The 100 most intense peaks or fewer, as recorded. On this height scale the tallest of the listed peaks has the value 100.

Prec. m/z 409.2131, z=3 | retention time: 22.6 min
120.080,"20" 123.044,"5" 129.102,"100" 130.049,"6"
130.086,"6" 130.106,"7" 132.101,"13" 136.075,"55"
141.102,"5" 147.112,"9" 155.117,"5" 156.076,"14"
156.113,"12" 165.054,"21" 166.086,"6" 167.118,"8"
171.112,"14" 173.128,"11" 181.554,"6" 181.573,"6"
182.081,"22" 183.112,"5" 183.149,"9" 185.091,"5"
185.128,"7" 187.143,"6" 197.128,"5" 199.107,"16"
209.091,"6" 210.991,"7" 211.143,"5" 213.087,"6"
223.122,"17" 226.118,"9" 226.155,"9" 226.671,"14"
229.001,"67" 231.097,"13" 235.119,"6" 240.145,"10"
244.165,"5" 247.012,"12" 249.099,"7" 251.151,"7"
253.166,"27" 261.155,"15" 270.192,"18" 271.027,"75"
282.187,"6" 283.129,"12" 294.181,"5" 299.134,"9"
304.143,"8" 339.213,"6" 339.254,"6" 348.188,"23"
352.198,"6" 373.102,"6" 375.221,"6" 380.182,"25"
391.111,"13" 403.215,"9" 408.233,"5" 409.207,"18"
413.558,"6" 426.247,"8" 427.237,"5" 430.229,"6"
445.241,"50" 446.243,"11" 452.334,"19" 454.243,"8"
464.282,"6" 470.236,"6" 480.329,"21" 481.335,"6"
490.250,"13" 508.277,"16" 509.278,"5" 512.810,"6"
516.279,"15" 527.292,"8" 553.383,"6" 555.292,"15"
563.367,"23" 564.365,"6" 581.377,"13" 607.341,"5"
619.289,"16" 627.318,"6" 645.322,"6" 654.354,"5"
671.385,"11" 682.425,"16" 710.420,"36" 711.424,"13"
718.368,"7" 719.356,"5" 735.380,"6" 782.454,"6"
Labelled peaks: y1+ +Y at 182.081; y2+ +T at 283.129; y3+ +P at 380.182; y4+ +K at 508.277; y5+ +V at 607.341; b2+ +M(+15.99)R at 304.143; b3+ +V at 403.215; b4+ +S at 490.250; b5+ +E at 619.289; b6+ +V at 718.368; y6-NH3+ at 719.356; b2-CH4SO+ at 240.145; b3-CH4SO+ at 339.213; b4-CH4SO+ at 426.247; b5-CH4SO+ at 555.292; b6-CH4SO+ at 654.354; b7-CH4SO+ at 782.454; a3+ at 375.221; Y immonium at 136.075; y4+ iso1 at 509.278
Hits:
* M(+15.99)RVSEVKPTY, 99%
Modified residues: oxidation on M1
Precursor error: +0.2 ppm
Protein: Transcriptional activator protein Pur-alpha (PURA, Q00577)
Residues: 244-253
Order not shown by the fragments: M1-R2

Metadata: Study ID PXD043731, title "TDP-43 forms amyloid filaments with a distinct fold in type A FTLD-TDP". Sample organism: Homo sapiens. Protein digestion was performed with chymotrypsin. Setup: Orbitrap Eclipse, HCD.